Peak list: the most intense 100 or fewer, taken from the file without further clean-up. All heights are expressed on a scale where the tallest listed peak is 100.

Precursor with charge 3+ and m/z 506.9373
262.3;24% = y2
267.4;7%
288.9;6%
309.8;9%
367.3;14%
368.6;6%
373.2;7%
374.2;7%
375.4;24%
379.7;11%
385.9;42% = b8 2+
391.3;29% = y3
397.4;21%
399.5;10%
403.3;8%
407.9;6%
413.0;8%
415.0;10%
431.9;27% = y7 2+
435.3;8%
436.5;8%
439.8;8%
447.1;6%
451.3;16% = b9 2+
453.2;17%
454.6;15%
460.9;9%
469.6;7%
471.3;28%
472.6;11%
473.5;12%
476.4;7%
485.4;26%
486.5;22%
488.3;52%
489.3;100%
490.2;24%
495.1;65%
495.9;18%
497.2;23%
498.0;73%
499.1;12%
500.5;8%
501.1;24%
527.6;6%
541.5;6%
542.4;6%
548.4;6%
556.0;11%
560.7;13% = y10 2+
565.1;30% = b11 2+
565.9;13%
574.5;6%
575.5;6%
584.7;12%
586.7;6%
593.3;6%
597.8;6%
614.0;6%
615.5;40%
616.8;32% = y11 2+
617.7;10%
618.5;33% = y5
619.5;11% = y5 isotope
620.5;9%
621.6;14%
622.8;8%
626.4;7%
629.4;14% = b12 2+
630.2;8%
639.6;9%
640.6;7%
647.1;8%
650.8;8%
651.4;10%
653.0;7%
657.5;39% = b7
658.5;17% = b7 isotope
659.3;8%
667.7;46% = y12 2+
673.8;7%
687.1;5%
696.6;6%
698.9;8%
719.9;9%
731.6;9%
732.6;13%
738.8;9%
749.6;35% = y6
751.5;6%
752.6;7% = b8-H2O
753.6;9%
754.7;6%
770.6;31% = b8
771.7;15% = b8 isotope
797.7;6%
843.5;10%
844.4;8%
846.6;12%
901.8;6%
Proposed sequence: NATISAVLMNLESR [99%]
PTMs: none
Chemical formula: C63H111N19O22S
Theoretical neutral mass: 1517.7872 Da
Precursor mass error: +1.9 ppm
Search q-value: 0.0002
Neutral mass: 1517.790 Da
Residues the ladder does not order: N1-A2, S5-V7, N10-L11, S13-R14

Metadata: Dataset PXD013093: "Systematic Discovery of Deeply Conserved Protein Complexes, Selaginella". Organism(s): Selaginella moellendorffii. Sample conditions: run type: fraction series; material: green tissue; extract: native protein extract, size exclusion chromatography; fraction: SEC fraction 05. Digestion of the proteins employed trypsin. The experiment used Orbitrap Fusion Lumos as its mass spectrometer. Fragment m/z values are accurate only to about 0.5.